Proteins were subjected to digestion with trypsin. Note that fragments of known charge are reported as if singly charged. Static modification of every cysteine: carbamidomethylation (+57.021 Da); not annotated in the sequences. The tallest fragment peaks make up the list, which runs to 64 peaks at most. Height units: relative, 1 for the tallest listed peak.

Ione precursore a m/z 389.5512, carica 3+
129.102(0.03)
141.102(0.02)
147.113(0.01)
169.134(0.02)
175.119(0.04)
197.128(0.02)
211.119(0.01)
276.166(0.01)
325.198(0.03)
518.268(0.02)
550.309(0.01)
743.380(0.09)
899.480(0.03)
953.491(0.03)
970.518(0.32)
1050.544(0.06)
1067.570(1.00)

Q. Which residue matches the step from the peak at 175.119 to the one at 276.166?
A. The match is threonine (T): gap 101.047, residue mass 101.048.

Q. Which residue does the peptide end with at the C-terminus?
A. R, that is, arginine.

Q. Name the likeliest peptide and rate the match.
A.
#1 VPARPQQNTR 99%

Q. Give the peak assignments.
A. a2 at 169.134, y1 at 175.119, b2 at 197.128, y2 at 276.166, PAR internal at 325.198, y4 at 518.268, PARPQ internal at 550.309, y6 at 743.380, y7 at 899.480, y8-NH3 at 953.491, y8 at 970.518, y9-NH3 at 1050.544, y9 at 1067.570

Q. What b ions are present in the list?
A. b2.